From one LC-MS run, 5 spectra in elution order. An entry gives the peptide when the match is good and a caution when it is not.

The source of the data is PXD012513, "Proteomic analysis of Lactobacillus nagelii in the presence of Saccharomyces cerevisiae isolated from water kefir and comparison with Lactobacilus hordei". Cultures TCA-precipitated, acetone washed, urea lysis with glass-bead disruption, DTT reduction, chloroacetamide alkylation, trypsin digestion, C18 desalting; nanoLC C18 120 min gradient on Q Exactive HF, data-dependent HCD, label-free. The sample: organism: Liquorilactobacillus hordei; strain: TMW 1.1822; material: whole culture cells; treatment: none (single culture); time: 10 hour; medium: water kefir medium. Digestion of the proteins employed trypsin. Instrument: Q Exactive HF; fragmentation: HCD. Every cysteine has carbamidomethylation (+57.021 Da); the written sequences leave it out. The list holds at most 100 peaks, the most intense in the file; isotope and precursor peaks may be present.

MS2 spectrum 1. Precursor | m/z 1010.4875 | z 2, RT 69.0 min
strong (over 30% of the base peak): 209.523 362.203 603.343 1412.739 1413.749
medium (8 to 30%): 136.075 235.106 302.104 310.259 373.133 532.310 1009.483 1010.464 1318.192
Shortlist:
  YAEEN(+0.98)PNGSLNNIAGITNK	uncertain
  YAEENPNGSLNNIAGITNK selected as M+1	uncertain
The extra dalton could be deamidation or an isotope peak.
Peak annotations for the leading candidate: 136.075 Imm-Y, 235.106 b_2, 362.203 y_3, 532.310 y_5, 603.343 y_6, 1412.739 y_14, 1413.749 y_14 13C

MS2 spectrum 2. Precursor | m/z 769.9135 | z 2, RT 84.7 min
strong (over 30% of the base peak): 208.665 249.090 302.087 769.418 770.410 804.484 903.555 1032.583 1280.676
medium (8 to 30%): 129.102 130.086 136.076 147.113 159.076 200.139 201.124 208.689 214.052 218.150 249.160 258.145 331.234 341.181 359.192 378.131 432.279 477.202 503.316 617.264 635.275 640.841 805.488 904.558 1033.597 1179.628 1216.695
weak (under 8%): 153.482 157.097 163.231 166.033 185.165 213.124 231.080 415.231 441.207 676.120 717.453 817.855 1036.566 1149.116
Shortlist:
  TGVTM(+15.99)EVSTIATLAK selected as M+1	secure
Peak annotations: 129.102 y_1-H2O, 130.086 y_1-NH3, 147.113 y_1, 157.097 internal GV, 159.076 b_2, 200.139 y_2-H2O, 201.124 y_2-NH3, 218.150 y_2, 231.080 internal TM(+15.99)-H2O, 249.090 internal TM(+15.99), 258.145 b_3, 331.234 y_3, 341.181 b_4-H2O, 359.192 b_4, 378.131 internal TM(+15.99)E, 432.279 y_4, 477.202 internal VTM(+15.99)E, 503.316 y_5, 617.264 b_6-H2O, 635.275 b_6, 640.841 y_12^2, 717.453 y_7, 804.484 y_8, 805.488 y_8 13C, 903.555 y_9, 904.558 y_9 13C, 1032.583 y_10, 1179.628 y_11, 1280.676 y_12

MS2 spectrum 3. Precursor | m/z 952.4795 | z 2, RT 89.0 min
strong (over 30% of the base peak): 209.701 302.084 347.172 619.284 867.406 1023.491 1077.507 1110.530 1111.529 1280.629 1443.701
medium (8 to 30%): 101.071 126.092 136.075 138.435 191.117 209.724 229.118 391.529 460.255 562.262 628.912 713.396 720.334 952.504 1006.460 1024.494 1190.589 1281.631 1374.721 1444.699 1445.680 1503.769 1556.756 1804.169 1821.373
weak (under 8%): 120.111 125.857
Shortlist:
  DIATQ(+0.98)AIIADAQDESTLK	uncertain
  DIATQAIIADAQDESTLK selected as M+1	outside chance
The extra dalton could be deamidation or an isotope peak.
Peak annotations for the leading candidate: 101.071 Imm-Q, 229.118 b_2, 1006.460 y_9, 1077.507 y_10, 1190.589 y_11, 1374.721 y_13, 1503.769 y_14

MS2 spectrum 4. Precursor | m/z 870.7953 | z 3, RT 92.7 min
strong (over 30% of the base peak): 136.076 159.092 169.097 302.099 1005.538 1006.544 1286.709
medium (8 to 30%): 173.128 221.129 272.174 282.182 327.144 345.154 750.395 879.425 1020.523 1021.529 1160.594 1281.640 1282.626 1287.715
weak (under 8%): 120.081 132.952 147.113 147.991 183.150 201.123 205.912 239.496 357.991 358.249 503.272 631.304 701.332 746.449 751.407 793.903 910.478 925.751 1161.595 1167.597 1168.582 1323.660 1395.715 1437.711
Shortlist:
  TFTGKTDQPIAYPAIPSTVFTTPR selected as M+1	uncertain
Peak annotations: 120.081 Imm-F, 136.076 Imm-Y, 169.097 internal PA, 173.128 internal TV-CO, 201.123 internal TV, 221.129 a_2, 272.174 y_2, 282.182 internal PIA, 503.272 y_9^2, 879.425 b_8, 1005.538 y_9, 1006.544 y_9 13C, 1160.594 b_11, 1161.595 b_11 13C, 1286.709 y_12, 1287.715 y_12 13C, 1323.660 b_12

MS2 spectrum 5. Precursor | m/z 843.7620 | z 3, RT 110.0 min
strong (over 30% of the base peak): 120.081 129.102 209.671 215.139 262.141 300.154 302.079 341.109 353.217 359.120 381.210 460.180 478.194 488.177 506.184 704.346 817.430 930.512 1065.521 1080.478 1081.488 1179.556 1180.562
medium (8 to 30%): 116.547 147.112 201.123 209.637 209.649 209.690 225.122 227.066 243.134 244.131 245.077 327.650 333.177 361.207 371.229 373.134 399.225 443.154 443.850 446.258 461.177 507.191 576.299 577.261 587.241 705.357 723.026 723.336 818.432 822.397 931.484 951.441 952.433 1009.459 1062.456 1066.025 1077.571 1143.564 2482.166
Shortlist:
  ELGVISYDKETDTFILEELADK selected as M+1	secure
Peak annotations: 120.081 Imm-F, 129.102 y_1-H2O, 147.112 y_1, 215.139 a_2, 225.122 b_2-H2O, 243.134 b_2, 244.131 y_2-H2O, 262.141 y_2, 300.154 b_3, 333.177 y_3, 371.229 a_4, 381.210 b_4-H2O, 399.225 b_4, 446.258 y_4, 704.346 y_6, 817.430 y_7, 818.432 y_7 13C, 930.512 y_8, 1065.521 y_18^2, 1066.025 y_18^2 13C, 1077.571 y_9, 1143.564 y_20^2